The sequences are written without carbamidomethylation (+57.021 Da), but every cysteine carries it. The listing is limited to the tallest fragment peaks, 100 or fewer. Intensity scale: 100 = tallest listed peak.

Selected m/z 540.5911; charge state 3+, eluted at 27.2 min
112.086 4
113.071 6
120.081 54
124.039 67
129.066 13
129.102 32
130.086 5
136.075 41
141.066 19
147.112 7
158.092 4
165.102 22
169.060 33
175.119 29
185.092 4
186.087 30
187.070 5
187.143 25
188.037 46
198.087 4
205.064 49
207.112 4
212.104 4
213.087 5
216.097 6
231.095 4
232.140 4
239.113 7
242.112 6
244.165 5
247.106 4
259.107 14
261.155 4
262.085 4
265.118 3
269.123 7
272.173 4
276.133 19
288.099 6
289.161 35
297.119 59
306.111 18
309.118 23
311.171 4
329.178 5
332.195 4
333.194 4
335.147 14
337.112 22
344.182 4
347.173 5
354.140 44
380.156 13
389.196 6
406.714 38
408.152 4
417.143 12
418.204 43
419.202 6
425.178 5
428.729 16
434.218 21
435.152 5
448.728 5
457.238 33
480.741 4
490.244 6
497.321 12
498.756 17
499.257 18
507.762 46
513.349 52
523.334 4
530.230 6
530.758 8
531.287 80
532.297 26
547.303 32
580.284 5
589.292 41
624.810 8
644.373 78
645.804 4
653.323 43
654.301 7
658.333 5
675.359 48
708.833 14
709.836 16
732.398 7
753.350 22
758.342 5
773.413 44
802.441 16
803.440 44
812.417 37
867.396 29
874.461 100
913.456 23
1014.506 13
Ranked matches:
1. EGQGAYTTHQLVCR | near certain, 99%
Formula: C67H106N22O23S
Theoretical neutral mass: 1618.7522 Da
Mass error: -0.4 ppm
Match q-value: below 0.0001
Protein's organism: Nasonia vitripennis
Measured neutral mass: 1618.751 Da
Stretches of unproven order: E1-G2
Annotated peaks: imm R-NH3 at 112.086, imm Y at 136.075, y1-NH3 at 158.092, b2-H2O at 169.060, y1 at 175.119, b2 at 187.070, b3-H2O at 297.119, y2 at 335.147, b4-H2O at 354.140, y6++ at 406.714, b5-H2O at 425.178, y3 at 434.218, y7-NH3++ at 448.728, y7++ at 457.238, y8-H2O++ at 498.756, y8-H2O++ 13C at 499.257, y8++ at 507.762, y4 at 547.303, y9-H2O++ at 580.284, y9++ at 589.292, y10++ at 624.810, y11++ at 653.323, y5-NH3 at 658.333, y5 at 675.359, y12-NH3++ at 708.833, y6 at 812.417, y7 at 913.456, y8 at 1014.506
Probable co-eluting peptide: GM(ox)TEIIEGGR, 2+, precursor 539.76. Ions: b2 at 205.064, y2 at 232.140, y3 at 289.161, b3 at 306.111, y4 at 418.204, b4 at 435.152, y5 at 531.287, y6 at 644.373, y7 at 773.413, y8 at 874.461

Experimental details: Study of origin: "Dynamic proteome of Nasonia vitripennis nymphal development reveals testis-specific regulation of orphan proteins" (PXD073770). This one is from Nasonia vitripennis. The protein sample was treated with trypsin for digestion. Instrument used: Q Exactive HF.